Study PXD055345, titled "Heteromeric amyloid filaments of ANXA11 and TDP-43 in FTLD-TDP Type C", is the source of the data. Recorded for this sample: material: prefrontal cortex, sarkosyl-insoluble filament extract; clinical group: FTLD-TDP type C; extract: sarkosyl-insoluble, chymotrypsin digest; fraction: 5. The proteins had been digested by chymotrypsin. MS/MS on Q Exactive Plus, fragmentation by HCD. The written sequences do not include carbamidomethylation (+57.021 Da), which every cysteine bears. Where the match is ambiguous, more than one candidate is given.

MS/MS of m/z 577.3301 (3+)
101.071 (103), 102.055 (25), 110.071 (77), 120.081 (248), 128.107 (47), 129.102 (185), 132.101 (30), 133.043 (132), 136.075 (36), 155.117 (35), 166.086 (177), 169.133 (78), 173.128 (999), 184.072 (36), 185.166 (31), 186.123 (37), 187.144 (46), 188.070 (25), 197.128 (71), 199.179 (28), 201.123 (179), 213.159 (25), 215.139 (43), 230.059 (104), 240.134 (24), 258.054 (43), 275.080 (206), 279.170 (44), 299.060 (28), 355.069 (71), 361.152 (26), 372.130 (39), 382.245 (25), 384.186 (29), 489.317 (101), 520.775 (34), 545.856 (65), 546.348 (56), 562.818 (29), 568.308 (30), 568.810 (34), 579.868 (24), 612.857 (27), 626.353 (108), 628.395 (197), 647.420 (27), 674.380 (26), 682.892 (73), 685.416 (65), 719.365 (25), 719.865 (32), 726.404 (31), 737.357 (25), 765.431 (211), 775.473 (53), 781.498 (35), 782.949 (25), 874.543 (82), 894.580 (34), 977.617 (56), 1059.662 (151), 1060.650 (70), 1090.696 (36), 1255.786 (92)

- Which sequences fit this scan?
  TVCNPVGKVQRIVIF
Certainty: high, 99%

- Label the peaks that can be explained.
  166.086 (y1+), 279.170 (y2+), 647.420 (y5+), 775.473 (y6+), 874.543 (y7+), 1059.662 (y9+), 579.868 (y10++), 1255.786 (y11+), 628.395 (y11++), 685.416 (y12++), 765.431 (y13++), 201.123 (b2+), 361.152 (b3+), 726.404 (b13++), 782.949 (b14++), 173.128 (a2+), 169.133 (int(PV-CO)), 185.166 (int(IV-CO)), 186.123 (int(GK)), 197.128 (int(PV)), 213.159 (int(IV)), 275.080 (int(CN)), 372.130 (int(CNP)), 382.245 (int(PVGK)), 101.071 (imm(Q)), 120.081 (imm(F)), 133.043 (imm(C(cam)))